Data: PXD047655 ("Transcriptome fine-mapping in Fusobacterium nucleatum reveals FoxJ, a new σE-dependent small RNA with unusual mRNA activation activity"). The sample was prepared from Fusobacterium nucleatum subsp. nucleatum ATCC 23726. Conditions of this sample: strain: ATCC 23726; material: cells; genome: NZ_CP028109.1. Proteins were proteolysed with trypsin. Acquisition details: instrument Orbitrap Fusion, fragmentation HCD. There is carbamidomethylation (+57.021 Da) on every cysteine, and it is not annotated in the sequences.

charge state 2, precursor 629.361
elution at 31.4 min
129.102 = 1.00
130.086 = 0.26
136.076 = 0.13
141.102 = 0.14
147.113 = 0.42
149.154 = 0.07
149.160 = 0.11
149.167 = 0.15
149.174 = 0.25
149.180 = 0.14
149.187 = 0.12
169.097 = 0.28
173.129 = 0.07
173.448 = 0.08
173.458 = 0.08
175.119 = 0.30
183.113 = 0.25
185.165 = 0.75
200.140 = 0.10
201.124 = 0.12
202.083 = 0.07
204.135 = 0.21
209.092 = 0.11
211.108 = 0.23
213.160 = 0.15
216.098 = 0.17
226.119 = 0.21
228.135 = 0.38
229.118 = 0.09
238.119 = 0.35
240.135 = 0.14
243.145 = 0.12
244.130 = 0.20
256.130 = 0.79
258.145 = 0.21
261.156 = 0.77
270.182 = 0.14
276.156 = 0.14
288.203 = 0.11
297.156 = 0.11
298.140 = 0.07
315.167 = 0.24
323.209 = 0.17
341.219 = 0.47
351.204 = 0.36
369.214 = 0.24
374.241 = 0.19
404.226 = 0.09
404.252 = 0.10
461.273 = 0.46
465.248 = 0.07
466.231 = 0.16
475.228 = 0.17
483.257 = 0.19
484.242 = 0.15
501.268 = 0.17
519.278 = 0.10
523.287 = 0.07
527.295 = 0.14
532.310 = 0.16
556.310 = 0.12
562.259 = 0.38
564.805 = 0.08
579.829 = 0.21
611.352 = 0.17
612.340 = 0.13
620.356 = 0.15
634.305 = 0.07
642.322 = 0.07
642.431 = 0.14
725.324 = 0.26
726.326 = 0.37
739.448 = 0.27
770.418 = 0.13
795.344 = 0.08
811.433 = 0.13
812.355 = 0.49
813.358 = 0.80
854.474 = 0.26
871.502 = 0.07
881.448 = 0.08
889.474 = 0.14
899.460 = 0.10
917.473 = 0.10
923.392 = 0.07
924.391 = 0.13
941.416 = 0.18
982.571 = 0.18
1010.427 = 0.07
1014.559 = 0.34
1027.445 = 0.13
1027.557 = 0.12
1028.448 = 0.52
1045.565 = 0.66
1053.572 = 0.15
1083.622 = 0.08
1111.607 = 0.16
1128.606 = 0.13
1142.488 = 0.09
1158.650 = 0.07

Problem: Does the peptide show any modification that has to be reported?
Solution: Yes. Mods: deamidation on N7.

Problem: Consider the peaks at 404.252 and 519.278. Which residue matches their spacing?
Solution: Subtraction gives 115.026, which matches the residue mass of aspartate (D) (115.027).

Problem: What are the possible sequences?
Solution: VIGVVRN[Deamidated]DKEK (prob. 99%)

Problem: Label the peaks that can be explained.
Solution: 129.102 [y1-H2O+], 130.086 [y1-NH3+], 147.113 [y1+], 185.165 [a2+], 213.160 [b2+], 258.145 [y2-H2O+], 270.182 [b3+], 276.156 [y2+], 404.252 [y3+], 501.268 [y4-H2O+], 519.278 [y4+], 523.287 [y9++], 556.310 [b10++], 579.829 [y10++], 620.356 [precursor-H2O++], 634.305 [y5+], 739.448 [b7+], 854.474 [b8+], 889.474 [y7+], 982.571 [b9+], 1027.557 [y9-H2O+], 1045.565 [y9+], 1083.622 [a10+], 1111.607 [b10+], 1158.650 [y10+]

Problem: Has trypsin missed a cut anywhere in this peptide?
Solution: 2, located after R6 and K9.

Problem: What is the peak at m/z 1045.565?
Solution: m/z 1045.565, ion y9+, the last 9 residues (GVVRNDKEK), charge 1+.

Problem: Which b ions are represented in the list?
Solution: b2, b3, b7, b8, b9 and b10.

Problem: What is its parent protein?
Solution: L-erythro-3,5-diaminohexanoate dehydrogenase (kdd, Q8RHX3), residues 215 to 225.